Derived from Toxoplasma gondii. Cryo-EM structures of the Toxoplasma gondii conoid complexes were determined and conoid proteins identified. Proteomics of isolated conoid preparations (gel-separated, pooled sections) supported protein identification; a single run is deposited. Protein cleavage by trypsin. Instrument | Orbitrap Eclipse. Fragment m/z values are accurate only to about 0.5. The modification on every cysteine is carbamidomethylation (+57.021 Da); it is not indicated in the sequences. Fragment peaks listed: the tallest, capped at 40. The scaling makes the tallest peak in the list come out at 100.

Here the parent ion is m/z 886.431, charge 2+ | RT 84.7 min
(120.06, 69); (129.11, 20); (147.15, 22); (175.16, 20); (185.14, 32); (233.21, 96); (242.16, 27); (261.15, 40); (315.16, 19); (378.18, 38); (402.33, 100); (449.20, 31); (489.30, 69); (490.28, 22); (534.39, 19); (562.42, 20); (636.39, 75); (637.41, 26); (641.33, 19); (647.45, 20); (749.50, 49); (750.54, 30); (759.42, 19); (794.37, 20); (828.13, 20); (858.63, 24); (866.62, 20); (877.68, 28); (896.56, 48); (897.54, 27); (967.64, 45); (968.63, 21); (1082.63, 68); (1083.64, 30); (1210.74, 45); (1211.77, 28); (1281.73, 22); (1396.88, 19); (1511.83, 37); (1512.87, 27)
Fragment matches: y1 +K (147.15), y4 +PSA (402.33), y5 +S (489.30), y6 +F (636.39), y7 +I (749.50), y8 +F (896.56), y8 2+ (449.20), y9 +A (967.64), y10 +D (1082.63), y11 +Q (1210.74), y12 +A (1281.73), y12 2+ (641.33), y13 +D (1396.88), y14 +D (1511.83), b2 +IF (261.15), b5 +DDA (562.42), y1-H2O (129.11), a2 (233.21), a5 (534.39), prec-H2O 2+ (877.68), imm(F) (120.06), y5 M+1 (490.28), y6 M+1 (637.41), y7 M+1 (750.54), y8 M+1 (897.54), y9 M+1 (968.63), y10 M+1 (1083.64), y11 M+1 (1211.77), y14 M+1 (1512.87)
First choice: IFDDAQDAFIFSPSAK, probability 99%
Matched intensity: 82% | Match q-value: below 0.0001 | Organism: Toxoplasma gondii